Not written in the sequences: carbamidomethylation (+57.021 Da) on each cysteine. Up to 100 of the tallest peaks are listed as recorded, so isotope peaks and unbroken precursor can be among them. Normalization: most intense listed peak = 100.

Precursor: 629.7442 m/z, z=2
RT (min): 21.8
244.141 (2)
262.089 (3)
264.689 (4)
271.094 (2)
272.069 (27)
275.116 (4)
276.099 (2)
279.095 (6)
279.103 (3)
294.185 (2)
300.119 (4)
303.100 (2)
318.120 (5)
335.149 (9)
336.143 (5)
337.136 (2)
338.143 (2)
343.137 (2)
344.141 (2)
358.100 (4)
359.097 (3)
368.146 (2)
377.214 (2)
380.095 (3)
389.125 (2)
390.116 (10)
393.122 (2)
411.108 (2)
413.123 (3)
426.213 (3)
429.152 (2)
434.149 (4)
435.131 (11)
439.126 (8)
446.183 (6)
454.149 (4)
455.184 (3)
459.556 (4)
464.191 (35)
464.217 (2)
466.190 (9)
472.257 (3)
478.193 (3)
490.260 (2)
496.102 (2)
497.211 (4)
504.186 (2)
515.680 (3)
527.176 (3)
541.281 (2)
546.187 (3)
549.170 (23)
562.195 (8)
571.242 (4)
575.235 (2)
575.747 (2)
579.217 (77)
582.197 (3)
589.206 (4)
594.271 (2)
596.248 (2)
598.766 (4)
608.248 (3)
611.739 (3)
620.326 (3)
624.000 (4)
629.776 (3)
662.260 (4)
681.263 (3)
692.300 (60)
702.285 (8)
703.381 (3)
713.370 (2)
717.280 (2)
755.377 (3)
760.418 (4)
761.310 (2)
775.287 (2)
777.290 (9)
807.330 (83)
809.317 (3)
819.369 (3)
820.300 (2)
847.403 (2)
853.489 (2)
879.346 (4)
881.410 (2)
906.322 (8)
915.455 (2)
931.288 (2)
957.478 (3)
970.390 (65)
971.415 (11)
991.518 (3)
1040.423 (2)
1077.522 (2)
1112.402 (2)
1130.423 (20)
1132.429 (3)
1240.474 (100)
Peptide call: QCYDIDECR [0.99]
Modifications: only the fixed ones
Chemical formula: C49H75N15O20S2
Calculated mass: 1257.4754 Da
Precursor mass error: -1.3 ppm
Explained intensity: 58%
Backbone bonds with an ion: 7 of 8
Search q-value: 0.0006
Stretches of unproven order: C8-R9
Peaks accounted for:
272.069 b2-NH3
279.095 int. YD
318.120 y2-NH3
335.149 y2
434.149 b3-H2O
435.131 b3-NH3
439.126 int. CYD
446.183 y3-H2O
464.191 y3
549.170 b4-H2O
562.195 y4-NH3
579.217 y4
662.260 b5-H2O
692.300 y5
777.290 b6-H2O
807.330 y6
906.322 b7-H2O
970.390 y7
1112.402 y8-H2O
1130.423 y8

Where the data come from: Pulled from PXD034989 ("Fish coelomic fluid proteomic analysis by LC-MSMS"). The study characterises the proteome of rainbow trout coelomic fluid and looks for proteins that explain why salmonid eggs stay viable after ovulation. Coelomic fluid from three salmonid species was compared with ovarian fluid from non-salmonid fishes. Rainbow trout coelomic fluid was also fractionated by gel filtration and anion exchange, and the fractions that preserved egg viability were analysed. Proteolysis: trypsin. Source instrument: timsTOF Pro.